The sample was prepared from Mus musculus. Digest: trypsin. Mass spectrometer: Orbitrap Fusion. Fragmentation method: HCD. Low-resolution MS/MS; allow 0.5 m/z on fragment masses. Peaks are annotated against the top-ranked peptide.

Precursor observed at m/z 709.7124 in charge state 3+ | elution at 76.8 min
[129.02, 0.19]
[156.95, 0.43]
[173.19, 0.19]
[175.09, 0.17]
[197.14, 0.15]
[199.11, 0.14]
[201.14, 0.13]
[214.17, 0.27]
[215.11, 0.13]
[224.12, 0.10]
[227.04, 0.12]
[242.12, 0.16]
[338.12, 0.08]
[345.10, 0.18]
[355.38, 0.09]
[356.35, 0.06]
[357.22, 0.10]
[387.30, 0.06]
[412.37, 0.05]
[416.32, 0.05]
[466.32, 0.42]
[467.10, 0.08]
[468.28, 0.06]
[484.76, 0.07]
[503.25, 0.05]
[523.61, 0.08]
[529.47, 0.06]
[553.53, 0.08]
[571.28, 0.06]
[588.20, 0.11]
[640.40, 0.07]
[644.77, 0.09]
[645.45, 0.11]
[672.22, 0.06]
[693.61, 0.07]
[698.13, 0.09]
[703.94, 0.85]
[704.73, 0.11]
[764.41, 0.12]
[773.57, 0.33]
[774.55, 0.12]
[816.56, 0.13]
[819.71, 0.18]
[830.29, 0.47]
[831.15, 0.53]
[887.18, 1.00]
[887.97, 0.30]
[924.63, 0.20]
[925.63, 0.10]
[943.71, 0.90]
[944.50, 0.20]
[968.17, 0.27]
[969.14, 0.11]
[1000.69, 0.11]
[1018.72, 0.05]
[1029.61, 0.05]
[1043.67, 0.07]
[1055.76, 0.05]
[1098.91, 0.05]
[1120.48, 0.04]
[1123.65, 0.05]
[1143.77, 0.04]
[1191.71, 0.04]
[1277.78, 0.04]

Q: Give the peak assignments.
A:
175.09 y1+ +R
387.30 y3+ +LV
466.32 y7++
588.20 y9++ +ED
644.77 y10++ +L
773.57 y12++ +EQ
830.29 y13++ +N
887.18 y14++ +L
943.71 y15++ +I
242.12 b2+ +QL
355.38 b3+ +I
156.95 y1-H2O+
1029.61 y8-NH3+
764.41 y12-H2O++
224.12 b2-H2O+
338.12 b3-NH3+
968.17 b16-H2O++
214.17 a2+
703.94 precursor-H2O+++

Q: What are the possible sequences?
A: QLILNEQLEDMRQELVR, confident

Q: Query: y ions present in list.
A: y1, y3, y7, y9, y10, y12, y13, y14 and y15.

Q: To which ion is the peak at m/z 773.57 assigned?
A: The peak at m/z 773.57 is the ion y12++, which here means the last 12 residues (EQLEDMRQELVR), charge 2+.